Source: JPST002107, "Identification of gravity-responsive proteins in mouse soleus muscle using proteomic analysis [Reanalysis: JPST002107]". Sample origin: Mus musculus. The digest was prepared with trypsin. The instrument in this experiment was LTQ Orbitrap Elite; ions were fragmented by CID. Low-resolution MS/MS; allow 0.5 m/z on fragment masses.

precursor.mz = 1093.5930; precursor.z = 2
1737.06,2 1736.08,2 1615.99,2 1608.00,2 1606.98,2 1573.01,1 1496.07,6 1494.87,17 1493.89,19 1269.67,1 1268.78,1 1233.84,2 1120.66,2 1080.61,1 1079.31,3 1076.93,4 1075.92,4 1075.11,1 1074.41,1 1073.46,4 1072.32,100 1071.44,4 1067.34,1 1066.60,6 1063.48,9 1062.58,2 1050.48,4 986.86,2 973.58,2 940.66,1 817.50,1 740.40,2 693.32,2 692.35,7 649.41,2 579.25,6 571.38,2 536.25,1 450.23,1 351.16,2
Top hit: HGVYNPNK(carb)IFGVTTLDIVR - 30% or (carb)-HGVYNPNKIFGVTTLDIVR - 10%
Neutral mass: 2185.171 Da
Fragment assignments under the best match:
1066.60  b(9)+
1120.66  y(10)+
817.50  y(7)+